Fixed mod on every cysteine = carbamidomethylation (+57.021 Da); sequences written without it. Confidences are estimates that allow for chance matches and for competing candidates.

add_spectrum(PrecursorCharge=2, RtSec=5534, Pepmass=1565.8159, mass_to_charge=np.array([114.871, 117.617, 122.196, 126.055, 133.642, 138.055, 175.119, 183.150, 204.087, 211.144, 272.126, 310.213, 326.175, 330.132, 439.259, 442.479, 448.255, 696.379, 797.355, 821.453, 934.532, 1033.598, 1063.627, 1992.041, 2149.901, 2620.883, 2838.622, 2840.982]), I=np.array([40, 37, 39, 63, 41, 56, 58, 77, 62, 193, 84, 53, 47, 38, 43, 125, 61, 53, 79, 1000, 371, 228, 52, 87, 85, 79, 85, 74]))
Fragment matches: 175.12: y1 | 183.15: internal PL-CO | 211.14: internal PL | 272.13: b3 | 310.21: internal PLV | 330.13: internal AEE | 448.26: y4 | 797.36: b8 | 821.45: y7 | 934.53: y8 | 1033.60: y9
Possible peptides:
- AAEEADPLVENGLSEASITTVVLPYITTAR, toss-up
Neutral mass: 3129.617 Da

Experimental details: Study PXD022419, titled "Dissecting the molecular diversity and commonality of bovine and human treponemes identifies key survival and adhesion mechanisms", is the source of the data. Sample conditions: organism: Treponema sp. T19; material: cell pellet. Proteolysis: trypsin. Instrument = Q Exactive.